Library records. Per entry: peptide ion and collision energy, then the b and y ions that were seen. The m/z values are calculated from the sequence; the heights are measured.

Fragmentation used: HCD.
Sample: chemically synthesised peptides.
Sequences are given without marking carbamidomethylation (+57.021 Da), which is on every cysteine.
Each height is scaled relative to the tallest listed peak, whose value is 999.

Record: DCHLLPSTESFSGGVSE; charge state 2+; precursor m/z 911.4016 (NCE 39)
1140.499:33 (b10)
1053.467:19 (b9)
924.424:15 (b8)
823.377:23 (b7)
736.345:28 (b6)
639.292:525 (b5)
526.208:828 (b4)
448.204:16 (y5)
413.124:999 (b3)
235.092:422 (y2)
148.060:243 (y1)

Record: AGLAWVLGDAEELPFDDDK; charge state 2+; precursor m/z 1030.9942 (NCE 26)
1748.801:11 (y15)
1562.722:141 (y14)
1463.654:338 (y13)
1350.570:558 (y12)
1325.674:188 (b13)
1293.548:105 (y11)
1212.589:130 (b12)
1178.521:130 (y10)
1107.484:119 (y9)
1083.547:49 (b11)
978.441:106 (y8)
954.504:79 (b10)
883.467:68 (b9)
874.904:95 (y15^2+)
849.399:171 (y7)
768.440:77 (b8)
736.315:999 (y6)
711.419:291 (b7)
639.262:33 (y5)
598.335:439 (b6)
499.266:232 (b5)
492.194:72 (y4)
377.167:37 (y3)
313.187:158 (b4)
262.140:47 (y2)
242.150:78 (b3)
147.113:17 (y1)

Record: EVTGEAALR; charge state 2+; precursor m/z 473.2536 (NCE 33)
816.457:19 (y8)
717.389:999 (y7)
616.341:631 (y6)
559.320:231 (y5)
430.277:516 (y4)
387.187:3 (b4)
359.240:144 (y3)
359.198:19 (y7^2+)
330.166:3 (b3)
288.203:61 (y2)
280.164:3 (y5^2+)
229.118:96 (b2)
175.119:126 (y1)

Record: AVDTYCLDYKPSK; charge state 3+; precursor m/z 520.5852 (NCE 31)
1173.561:178 (y9)
1010.498:567 (y8)
850.467:629 (y7)
737.383:501 (y6)
695.321:882 (y11^2+)
637.808:184 (y10^2+)
622.356:340 (y5)
587.284:341 (y9^2+)
505.752:231 (y8^2+)
459.293:198 (y4)
331.198:999 (y3)
286.140:103 (b3)
234.145:121 (y2)
171.113:722 (b2)
147.113:310 (y1)